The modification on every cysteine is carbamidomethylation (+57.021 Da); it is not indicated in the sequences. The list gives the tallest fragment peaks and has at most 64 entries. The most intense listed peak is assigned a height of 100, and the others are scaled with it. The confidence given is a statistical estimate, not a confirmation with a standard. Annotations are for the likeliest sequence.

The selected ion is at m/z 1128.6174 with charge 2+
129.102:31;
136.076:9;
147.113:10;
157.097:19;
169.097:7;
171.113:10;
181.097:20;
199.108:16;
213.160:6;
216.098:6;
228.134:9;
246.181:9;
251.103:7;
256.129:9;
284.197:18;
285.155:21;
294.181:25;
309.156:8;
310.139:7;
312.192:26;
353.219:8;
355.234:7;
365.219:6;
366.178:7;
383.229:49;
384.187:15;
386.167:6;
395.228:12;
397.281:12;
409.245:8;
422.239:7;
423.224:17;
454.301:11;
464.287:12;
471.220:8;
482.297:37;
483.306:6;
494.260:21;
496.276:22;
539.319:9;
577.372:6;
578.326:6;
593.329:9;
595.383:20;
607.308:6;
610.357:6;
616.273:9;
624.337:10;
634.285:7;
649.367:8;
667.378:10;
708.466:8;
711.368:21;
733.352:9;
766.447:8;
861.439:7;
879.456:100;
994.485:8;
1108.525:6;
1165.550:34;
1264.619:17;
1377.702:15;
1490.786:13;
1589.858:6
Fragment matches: 879.456 y8, 383.229 PTLA internal, 482.297 PTLAV internal, 1165.550 y11, 129.102 a2, 312.192 PTL internal, 294.181 PTL-H2O internal, 496.276 y4, 285.155 b3, 711.368 y6, 181.097 PT-H2O internal, 595.383 PTLAVI internal, 157.097 b2, 284.197 LAV internal, 1264.619 y12, 199.108 PT internal, 384.187 PASQ internal, 1377.702 y13, 1490.786 y14, 397.281 LAVI internal, 667.378 b7, 147.113 y1, 171.113 AV internal, 624.337 y5, 228.134 VQ internal, 246.181 y2, 256.129 PAS internal, 136.076 Y immonium, 471.220 PASQS internal, 766.447 b8, 649.367 b7-H2O, 409.245 y3, 994.485 y9, 634.285 PASQSY internal, 861.439 y8-H2O, 169.097 PA internal, 251.103 SY internal, 386.167 VGND internal, 578.326 b6-H2O, 213.160 VI internal, 1108.525 y10, 607.308 y5-NH3, 216.098 SQ internal, 1589.858 y15
Best hit: GVQPTLAVILVGNDPASQSYVK [0.99]
Theoretical neutral mass: 2255.2161 Da | Intensity explained: 79% | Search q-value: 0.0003 | Precursor neutral mass: 2255.220 Da | Residues whose order the peaks leave open: G1-V2, P4-A7, P15-A16

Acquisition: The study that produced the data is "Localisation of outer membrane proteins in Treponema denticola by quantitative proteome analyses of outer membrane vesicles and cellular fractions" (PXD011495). Material from Treponema denticola ATCC 35405 was analysed. Experimental condition: strain: ATCC 35405. The proteins had been digested by trypsin. Fragmentation was carried out by HCD, with Q Exactive as the instrument.